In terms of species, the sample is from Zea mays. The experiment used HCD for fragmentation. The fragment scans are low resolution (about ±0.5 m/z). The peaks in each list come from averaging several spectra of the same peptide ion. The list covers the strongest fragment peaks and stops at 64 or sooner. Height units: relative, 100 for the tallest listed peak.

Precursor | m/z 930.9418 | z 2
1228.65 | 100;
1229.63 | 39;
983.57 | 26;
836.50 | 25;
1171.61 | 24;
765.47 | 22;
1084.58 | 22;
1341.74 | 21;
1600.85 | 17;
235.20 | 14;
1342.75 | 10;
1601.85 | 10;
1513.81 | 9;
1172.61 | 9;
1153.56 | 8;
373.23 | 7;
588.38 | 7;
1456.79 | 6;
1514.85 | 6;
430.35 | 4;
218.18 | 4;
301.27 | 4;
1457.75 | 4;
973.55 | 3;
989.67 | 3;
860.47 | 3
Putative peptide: LFSGDIGSTFAFQEEGR, very high, 99%
Modified residues: none; Explained intensity: 88%; Residues whose order the peaks leave open: L1-F2, F12-R17
Fragment ions: 765.47: y6, 836.50: y7, 860.47: b9-H2O, 983.57: y8, 1084.58: y9, 1153.56: y10-H2O, 1171.61: y10, 1172.61: y10 isotope, 1228.65: y11, 1229.63: y11 isotope, 1341.74: y12, 1342.75: y12 isotope, 1456.79: y13, 1457.75: y13 isotope, 1513.81: y14, 1514.85: y14 isotope, 1600.85: y15, 1601.85: y15 isotope